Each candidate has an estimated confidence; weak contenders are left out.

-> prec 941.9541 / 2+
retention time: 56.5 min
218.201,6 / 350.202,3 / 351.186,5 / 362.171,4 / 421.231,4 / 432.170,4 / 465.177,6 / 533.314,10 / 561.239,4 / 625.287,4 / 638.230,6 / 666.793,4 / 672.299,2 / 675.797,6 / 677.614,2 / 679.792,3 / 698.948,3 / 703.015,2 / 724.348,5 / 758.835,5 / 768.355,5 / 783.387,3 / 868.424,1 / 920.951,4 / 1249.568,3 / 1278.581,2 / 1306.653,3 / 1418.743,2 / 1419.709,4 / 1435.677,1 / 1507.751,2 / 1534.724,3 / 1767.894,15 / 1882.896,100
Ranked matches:
- DWYLQREEETLAMAK	0.90
PTMs: none
Theoretical neutral mass: 1881.8931 Da
Precursor error: +0.3 ppm
Intensity explained: 22%
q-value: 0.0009
Organism: Chlamydomonas reinhardtii
Residues the ladder does not order: W2-Y3, L4-E9, L11-A12, M13-K15
Labelled peaks: y5 at 533.314, y12 at 1418.743, y14 at 1767.894, b3 at 465.177, b9 at 1249.568, b9++ at 625.287, b10++ at 675.797, b12 at 1534.724, b10-H2O++ at 666.793

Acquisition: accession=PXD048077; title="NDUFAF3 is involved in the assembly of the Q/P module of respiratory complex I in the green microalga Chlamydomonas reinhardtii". Organism(s): Chlamydomonas reinhardtii. The sample: material: purified mitochondria; extract: immunoprecipitation eluate. Cleavage enzyme: trypsin. The instrument was Q Exactive.